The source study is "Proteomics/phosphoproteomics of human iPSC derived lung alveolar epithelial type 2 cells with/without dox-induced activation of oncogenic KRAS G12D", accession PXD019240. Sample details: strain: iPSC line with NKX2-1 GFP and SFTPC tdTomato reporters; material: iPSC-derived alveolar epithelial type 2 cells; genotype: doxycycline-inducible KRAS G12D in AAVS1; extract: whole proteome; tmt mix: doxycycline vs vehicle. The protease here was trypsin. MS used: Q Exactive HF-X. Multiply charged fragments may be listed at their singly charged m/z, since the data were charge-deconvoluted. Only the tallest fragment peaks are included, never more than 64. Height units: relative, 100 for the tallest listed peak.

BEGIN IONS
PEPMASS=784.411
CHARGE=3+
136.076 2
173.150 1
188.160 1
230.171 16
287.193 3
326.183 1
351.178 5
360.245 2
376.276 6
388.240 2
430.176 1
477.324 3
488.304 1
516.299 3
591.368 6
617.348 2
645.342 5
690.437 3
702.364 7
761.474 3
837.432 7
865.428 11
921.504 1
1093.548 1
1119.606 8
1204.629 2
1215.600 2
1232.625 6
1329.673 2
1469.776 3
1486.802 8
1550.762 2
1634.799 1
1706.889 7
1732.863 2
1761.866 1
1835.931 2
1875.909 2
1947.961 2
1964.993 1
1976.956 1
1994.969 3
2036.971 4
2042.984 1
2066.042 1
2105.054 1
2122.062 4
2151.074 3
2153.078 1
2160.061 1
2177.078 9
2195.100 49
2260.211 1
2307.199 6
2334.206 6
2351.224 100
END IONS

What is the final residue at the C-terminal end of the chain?
Lysine, i.e. K.

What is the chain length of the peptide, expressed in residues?
Its length is 18 residues.

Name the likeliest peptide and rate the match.
[TMT6plex]-GTQEGYPGGRPTC[Carbamidomethyl]AVNTK[TMT6plex] [0.99]

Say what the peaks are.
136.076 imm. Y, 230.171 cleaved tag, 287.193 b1, 360.245 a2, 376.276 y1, 388.240 b2, 430.176 internal PTC[Carbamidomethyl]A, 477.324 y2, 488.304 a3, 516.299 b3, 591.368 y3, 617.348 a4, 645.342 b4, 690.437 y4, 702.364 b5, 761.474 y5, 837.432 a6, 865.428 b6, 921.504 y6, 1119.606 y8, 1204.629 a10, 1215.600 b10-NH3, 1232.625 b10, 1329.673 b11, 1469.776 y12-NH3, 1486.802 y12, 1706.889 y14, 1835.931 y15, 2351.224 parent

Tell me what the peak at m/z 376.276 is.
The annotation at m/z 376.276 is y1, which stands for the last residue (K), charge 1+.